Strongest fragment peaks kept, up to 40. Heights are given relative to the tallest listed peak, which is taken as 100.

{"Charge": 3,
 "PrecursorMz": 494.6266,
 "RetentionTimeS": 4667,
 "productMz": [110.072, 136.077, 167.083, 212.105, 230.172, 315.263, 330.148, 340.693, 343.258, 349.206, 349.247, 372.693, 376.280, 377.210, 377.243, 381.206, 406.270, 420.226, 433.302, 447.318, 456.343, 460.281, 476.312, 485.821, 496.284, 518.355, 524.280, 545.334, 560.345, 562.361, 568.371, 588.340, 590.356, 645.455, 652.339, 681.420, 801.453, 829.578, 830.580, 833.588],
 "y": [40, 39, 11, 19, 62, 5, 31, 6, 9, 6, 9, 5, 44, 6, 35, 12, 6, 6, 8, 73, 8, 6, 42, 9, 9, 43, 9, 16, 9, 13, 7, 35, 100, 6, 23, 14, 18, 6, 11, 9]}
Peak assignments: 376.28 (y1 +K(+229.16)); 447.32 (y2 +A); 518.36 (y3 +A); 681.42 (y4 +Y); 377.24 (b1 +(+229.16)-F); 476.31 (b2 +V); 590.36 (b3 +N); 801.45 (b5 +PN); 349.25 (a1); 562.36 (a3); 212.11 (int. NP); 136.08 (imm. Y); 230.17 (intact tag)
First choice: (+229.16)-FVNPNYAAK(+229.16) 99%
Modified residues: a TMT 6/10/11-plex tag on the N-terminus and a TMT 6/10/11-plex tag on K9 | Elemental formula: C64[13C]8H110N14[15N]2O17 | Monoisotopic mass: 1480.8444 Da | Precursor mass error: +9.1 ppm | Species: Desulfitobacterium hafniense | Precursor neutral mass: 1480.858 Da | Order not shown by the fragments: P4-N5

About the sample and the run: The sample derives from Desulfitobacterium hafniense DCB-2. Experimental condition: strain: DCB-2; material: cells; extract: OFF-Gel peptide fraction; fraction: 12. The digesting enzyme was trypsin. Data were collected with HCD fragmentation on Orbitrap Fusion Lumos.